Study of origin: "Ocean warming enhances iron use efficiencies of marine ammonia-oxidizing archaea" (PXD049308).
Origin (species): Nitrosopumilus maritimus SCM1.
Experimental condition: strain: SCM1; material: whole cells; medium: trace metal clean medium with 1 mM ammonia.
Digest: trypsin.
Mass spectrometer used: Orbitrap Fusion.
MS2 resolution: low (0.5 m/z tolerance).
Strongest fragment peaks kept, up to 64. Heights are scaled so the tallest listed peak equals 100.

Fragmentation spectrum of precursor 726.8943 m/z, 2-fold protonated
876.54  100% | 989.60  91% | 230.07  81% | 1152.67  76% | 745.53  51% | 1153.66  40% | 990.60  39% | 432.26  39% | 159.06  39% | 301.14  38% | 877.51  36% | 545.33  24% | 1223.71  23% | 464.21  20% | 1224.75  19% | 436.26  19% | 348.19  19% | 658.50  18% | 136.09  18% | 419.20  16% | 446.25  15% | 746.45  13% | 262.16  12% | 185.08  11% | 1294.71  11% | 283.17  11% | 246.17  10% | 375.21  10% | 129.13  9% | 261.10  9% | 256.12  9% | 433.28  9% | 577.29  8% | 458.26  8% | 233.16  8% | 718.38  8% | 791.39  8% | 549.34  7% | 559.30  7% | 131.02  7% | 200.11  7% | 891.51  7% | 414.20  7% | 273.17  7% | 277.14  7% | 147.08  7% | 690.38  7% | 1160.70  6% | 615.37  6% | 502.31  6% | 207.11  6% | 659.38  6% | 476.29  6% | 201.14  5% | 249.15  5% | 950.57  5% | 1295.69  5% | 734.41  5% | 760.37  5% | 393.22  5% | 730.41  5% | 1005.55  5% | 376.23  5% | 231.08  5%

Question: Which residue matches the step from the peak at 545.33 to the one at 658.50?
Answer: The observed gap, 113.17, agrees with the residue mass of leucine or isoleucine (L/I), 113.08.

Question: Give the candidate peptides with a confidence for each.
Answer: TGAAYLMSLLGLDK [0.99]

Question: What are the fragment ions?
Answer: 129.13 = y1-H2O, 131.02 = a2, 136.09 = immonium Y, 147.08 = y1, 159.06 = b2, 230.07 = b3, 262.16 = y2, 273.17 = a4, 283.17 = b4-H2O, 301.14 = b4, 375.21 = y3, 414.20 = y4-H2O, 432.26 = y4, 433.28 = y4 isotope, 436.26 = a5, 446.25 = b5-H2O, 464.21 = b5, 545.33 = y5, 549.34 = a6, 559.30 = b6-H2O, 577.29 = b6, 658.50 = y6, 659.38 = y6 isotope, 690.38 = b7-H2O, 745.53 = y7, 746.45 = y7 isotope, 876.54 = y8, 877.51 = y8 isotope, 989.60 = y9, 990.60 = y9 isotope, 1152.67 = y10, 1153.66 = y10 isotope, 1223.71 = y11, 1224.75 = y11 isotope, 1294.71 = y12, 1295.69 = y12 isotope